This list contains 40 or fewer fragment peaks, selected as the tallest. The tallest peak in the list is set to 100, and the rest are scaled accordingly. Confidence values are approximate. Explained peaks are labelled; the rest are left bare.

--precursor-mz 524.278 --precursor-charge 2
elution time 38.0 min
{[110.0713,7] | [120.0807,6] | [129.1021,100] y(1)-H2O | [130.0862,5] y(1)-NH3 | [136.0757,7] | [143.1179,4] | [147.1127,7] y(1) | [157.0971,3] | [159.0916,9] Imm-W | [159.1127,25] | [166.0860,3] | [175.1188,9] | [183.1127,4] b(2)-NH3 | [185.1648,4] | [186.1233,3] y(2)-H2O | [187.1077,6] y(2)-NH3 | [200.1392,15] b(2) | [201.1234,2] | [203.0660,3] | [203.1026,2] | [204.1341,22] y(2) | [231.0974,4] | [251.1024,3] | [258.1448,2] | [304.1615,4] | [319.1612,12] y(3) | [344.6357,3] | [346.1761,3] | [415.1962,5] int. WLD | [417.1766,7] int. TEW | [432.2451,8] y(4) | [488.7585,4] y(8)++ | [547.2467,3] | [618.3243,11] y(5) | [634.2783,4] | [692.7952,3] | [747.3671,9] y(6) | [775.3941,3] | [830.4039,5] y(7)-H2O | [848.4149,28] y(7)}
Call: AKTEWLDGK, 0.99
Modifications: none | Monoisotopic mass: 1046.5397 Da | Intensity explained: 71% | Backbone bonds with an ion: 8 of 8 | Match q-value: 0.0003 | Precursor neutral mass: 1046.541 Da | Residues whose order the peaks leave open: none

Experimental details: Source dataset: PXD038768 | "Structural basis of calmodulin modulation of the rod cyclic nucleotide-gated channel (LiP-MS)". The origin of the sample is Bos taurus. Conditions of this sample: material: rod outer segment membranes. The proteins underwent trypsin digestion. Fragmentation was carried out by HCD, with Orbitrap Exploris 480 as the instrument.